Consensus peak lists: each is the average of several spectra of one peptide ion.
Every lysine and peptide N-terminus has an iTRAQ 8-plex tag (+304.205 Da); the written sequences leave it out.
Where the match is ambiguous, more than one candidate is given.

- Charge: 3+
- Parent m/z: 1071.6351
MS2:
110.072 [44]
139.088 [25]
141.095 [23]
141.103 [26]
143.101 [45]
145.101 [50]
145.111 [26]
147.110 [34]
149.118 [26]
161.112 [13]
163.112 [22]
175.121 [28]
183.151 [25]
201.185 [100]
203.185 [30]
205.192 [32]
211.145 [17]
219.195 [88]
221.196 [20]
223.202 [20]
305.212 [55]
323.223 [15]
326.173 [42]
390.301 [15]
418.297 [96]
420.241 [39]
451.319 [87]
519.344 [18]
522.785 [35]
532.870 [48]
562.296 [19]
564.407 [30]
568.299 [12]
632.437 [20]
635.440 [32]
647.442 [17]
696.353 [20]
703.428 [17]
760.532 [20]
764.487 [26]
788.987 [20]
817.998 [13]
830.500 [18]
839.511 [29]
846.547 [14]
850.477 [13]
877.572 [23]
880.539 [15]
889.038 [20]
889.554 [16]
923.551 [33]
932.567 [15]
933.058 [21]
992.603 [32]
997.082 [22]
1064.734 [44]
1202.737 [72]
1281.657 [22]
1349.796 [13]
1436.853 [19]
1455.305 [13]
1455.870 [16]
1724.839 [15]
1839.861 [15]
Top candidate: ITLKPGETQTVSFPIDIEALK
Confidence: 99%
Not ruled out: none close
PTMs: only the fixed ones
Elemental formula: C126[13C]21H246N33[15N]3O42
Theoretical neutral mass: 3211.8836 Da
Bond coverage: 15 of 20
Protein match: Periplasmic beta-glucosidase (bglX, P33363)
Position in protein: 711-731
Taxon: Escherichia coli
Residues the ladder does not order: P5-Q9, P14-I15
Matched peaks:
451.319	y_1
564.407	y_2
635.440	y_3
764.487	y_4
877.572	y_5
992.603	y_6
1202.737	y_8
1349.796	y_9
1436.853	y_10
418.297	b_1
519.344	b_2
632.437	b_3
1064.734	b_4
532.870	b_4(2+)
788.987	b_9(2+)
839.511	b_10(2+)
889.038	b_11(2+)
932.567	b_12(2+)
830.500	b_10-H2O(2+)
880.539	b_11-NH3(2+)
923.551	b_12-H2O(2+)
997.082	b_13-H2O(2+)
390.301	a_1
326.173	internal PID
568.299	internal PIDIE
647.442	internal TLK
305.212	cleaved tag
889.554	b_11(2+)+i
933.058	b_12(2+)+i

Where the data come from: Source organism: Escherichia coli. The data were collected using HCD fragmentation.